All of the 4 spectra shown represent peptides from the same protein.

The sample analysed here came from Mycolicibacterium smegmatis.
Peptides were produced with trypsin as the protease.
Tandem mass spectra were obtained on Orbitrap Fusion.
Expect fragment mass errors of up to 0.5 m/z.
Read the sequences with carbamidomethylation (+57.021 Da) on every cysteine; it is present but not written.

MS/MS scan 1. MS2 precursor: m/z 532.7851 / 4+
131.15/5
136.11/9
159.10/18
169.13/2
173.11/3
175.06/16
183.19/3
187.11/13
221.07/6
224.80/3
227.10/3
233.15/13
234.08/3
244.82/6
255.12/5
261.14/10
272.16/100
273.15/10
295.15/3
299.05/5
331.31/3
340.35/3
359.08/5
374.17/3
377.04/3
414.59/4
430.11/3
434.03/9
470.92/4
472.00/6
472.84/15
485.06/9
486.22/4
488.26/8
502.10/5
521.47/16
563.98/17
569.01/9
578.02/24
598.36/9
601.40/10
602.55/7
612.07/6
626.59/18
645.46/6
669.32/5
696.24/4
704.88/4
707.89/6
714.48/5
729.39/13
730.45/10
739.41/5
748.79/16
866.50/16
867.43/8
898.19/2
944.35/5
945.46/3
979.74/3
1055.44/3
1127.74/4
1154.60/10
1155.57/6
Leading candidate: VSIGTHPHDPLPYLLTDPR
Posterior probability: 99%
Ions assigned: y1 at 175.06, y2 at 272.16, y4 at 488.26, y4++ at 244.82, y5 at 601.40, y6 at 714.48, b2 at 187.11, b9 at 944.35, b9++ at 472.84, b10++ at 521.47, b11 at 1154.60, b11++ at 578.02, b12++ at 626.59, b13++ at 707.89, y2-NH3 at 255.12, b2-H2O at 169.13, b11-H2O++ at 569.01, a2 at 159.10, immonium Y at 136.11, b9 13C at 945.46, b11 13C at 1155.57

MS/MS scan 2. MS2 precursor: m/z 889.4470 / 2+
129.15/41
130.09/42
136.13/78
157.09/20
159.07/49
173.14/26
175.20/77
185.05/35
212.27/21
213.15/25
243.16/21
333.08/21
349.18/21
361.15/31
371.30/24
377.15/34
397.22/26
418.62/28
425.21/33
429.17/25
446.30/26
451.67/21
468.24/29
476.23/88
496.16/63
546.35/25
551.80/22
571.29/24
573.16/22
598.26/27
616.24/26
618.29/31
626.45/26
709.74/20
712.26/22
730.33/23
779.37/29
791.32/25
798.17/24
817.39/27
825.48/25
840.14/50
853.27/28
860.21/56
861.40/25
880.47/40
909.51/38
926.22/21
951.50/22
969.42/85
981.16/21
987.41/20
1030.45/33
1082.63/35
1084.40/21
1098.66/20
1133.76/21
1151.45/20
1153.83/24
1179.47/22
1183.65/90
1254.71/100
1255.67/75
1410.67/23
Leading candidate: FGYGVATIEQHVSVDR
Posterior probability: 99%
Ions assigned: y1 at 175.20, y4 at 476.23, y6 at 712.26, y8 at 969.42, y9 at 1082.63, y10 at 1183.65, y11 at 1254.71, y13 at 1410.67, b4 at 425.21, y1-H2O at 157.09, y3-H2O at 371.30, y8-H2O at 951.50, a4 at 397.22, prec-H2O++ at 880.47, immonium Y at 136.13, y11 13C at 1255.67

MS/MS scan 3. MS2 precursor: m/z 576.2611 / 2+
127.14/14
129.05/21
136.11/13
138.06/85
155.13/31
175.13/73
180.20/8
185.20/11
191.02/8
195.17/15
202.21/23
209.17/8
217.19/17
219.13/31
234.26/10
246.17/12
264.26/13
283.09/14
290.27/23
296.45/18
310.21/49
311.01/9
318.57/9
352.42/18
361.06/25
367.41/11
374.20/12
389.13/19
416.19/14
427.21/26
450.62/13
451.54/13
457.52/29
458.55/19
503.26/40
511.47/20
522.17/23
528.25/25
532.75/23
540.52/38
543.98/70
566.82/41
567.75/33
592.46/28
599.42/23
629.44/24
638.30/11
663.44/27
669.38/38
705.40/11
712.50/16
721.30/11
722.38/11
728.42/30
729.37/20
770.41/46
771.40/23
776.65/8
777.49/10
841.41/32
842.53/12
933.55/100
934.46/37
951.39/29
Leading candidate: AM[Oxidation]YTELHDR
Posterior probability: 99%
Ions assigned: y1 at 175.13, y2 at 290.27, y3 at 427.21, y4 at 540.52, y5 at 669.38, y6 at 770.41, y7 at 933.55, b2 at 219.13, a2 at 191.02, prec-H2O++ at 566.82, immonium Y at 136.11, y6 13C at 771.40, y7 13C at 934.46

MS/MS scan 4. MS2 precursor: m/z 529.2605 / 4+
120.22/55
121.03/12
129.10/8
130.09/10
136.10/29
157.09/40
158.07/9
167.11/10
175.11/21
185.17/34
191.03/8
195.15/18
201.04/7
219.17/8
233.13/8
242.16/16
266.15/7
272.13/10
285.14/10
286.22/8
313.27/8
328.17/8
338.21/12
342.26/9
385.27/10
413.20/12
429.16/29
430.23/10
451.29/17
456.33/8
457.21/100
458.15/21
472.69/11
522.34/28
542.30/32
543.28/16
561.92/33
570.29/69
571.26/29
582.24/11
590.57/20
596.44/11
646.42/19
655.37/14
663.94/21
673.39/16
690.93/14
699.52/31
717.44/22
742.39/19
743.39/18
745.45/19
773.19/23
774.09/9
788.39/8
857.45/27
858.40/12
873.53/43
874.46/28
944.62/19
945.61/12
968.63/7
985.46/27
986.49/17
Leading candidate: RGGGELFAFGHQDGYALYR
Posterior probability: 99%
Ions assigned: y1 at 175.11, y2 at 338.21, y3 at 451.29, y4 at 522.34, y6 at 742.39, y7 at 857.45, y8 at 985.46, y9++ at 561.92, y11++ at 663.94, y12++ at 699.52, y13++ at 773.19, b4 at 328.17, b5 at 457.21, b6 at 570.29, b7 at 717.44, b8 at 788.39, y1-H2O at 157.09, a1 at 129.10, a6 at 542.30, y7++ or a5 at 429.16, immonium F at 120.22, immonium Y at 136.10, b5 13C at 458.15, b6 13C at 571.26, y7 13C at 858.40, y8 13C at 986.49

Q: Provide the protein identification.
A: Enhanced intracellular survival protein (MSMEG_3513, A0QY29).

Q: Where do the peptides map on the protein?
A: AMYTELHDR (99-107), FGYGVATIEQHVSVDR (129-144), RGGGELFAFGHQDGYALYR (205-223), VSIGTHPHDPLPYLLTDPR (263-281).

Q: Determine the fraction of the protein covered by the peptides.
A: Residues covered: 63; residues in the protein: 402; coverage: 16%.